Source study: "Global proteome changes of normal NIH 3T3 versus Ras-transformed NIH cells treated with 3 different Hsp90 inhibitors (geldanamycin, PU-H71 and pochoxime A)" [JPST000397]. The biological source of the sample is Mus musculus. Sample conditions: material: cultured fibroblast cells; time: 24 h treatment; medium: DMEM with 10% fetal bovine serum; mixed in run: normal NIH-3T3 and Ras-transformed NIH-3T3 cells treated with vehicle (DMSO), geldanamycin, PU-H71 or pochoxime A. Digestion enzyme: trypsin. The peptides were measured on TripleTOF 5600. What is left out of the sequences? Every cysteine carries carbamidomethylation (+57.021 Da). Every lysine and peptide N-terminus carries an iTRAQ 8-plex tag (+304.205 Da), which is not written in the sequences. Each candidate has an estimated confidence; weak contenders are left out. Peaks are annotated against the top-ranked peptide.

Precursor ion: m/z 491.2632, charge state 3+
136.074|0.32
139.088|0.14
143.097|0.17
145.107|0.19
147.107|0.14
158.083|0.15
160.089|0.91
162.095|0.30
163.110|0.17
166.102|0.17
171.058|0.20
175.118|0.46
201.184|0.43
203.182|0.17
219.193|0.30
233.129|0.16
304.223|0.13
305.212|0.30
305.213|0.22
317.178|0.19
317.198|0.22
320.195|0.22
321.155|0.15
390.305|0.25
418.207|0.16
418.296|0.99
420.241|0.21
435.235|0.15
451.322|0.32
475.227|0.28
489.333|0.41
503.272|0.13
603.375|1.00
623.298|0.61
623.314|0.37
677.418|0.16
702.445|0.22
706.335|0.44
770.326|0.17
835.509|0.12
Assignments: 175.118 = y1, 435.235 = y3, 623.298 = y5, 770.326 = y6, 418.296 = b1, 489.333 = b2, 603.375 = b3, 702.445 = b4, 321.155 = y2-NH3, 418.207 = y3-NH3, 475.227 = y4-NH3, 706.335 = y6-CH4SO, 390.305 = a1, 136.074 = immonium Y, 305.212 = intact tag
Best match: LANVM(ox)MGPYR
ID confidence: fairly confident, 95%
Runners-up: -
Modified residues: oxidation on M5
Bonds covered: 7 of 9
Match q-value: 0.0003
Taxon: Mus musculus
Neutral mass: 1470.768 Da